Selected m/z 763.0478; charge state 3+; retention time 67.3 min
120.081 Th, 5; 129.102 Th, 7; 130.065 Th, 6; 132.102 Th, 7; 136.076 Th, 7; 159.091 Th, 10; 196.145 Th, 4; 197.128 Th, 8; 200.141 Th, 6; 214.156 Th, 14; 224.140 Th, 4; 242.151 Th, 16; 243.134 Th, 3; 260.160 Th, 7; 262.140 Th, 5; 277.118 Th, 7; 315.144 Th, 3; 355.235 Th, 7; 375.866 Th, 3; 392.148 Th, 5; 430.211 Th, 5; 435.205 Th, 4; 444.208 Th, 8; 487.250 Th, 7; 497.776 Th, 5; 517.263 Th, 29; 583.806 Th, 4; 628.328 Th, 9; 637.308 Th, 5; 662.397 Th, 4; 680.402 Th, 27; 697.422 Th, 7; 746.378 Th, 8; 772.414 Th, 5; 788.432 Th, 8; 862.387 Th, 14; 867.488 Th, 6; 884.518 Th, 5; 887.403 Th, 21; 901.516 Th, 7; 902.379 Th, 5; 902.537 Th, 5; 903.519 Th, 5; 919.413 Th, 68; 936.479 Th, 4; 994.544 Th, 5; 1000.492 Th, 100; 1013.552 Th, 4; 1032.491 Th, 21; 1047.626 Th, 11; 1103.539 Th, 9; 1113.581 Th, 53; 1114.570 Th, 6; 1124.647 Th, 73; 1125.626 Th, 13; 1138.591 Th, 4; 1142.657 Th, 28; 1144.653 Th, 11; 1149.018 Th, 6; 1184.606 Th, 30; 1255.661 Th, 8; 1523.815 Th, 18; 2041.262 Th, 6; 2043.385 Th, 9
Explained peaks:
ion	m/z
y2 +KD	262.140
y5 +PSA	517.263
y9	862.387
y10 +G	919.413
y11 +L	1032.491
y12 +A	1103.539
b5	637.308
b7 +SY	887.403
b7²⁺	444.208
b8 +L	1000.492
b9 +L	1113.581
b10 +A	1184.606
b11 +A	1255.661
b11²⁺	628.328
y10-NH3	902.379
b7-H2O²⁺	435.205
b10-H2O²⁺	583.806
int. AK	200.141
int. ALG	242.151
immonium Y	136.076
Best match: M(ox)RYVASYLLAALGGNSSPSAKD (confidence 90%)
Elemental formula: C99H159N27O33S
Theoretical neutral mass: 2286.1314 Da
Mass error: -4.3 ppm
Share of listed intensity explained: 51%
Bond coverage: 10 of 21
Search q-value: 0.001
Protein's organism: Homo sapiens
Order taken from the database: M1-A5, S6-Y7, G14-S17, P18-A20, K21-D22

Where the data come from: The sample material stems from Homo sapiens. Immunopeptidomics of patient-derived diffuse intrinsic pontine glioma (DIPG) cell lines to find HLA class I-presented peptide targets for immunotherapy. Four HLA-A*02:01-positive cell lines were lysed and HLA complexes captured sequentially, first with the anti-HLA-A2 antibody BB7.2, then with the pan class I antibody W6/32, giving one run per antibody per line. Prep note: protease digestion skipped.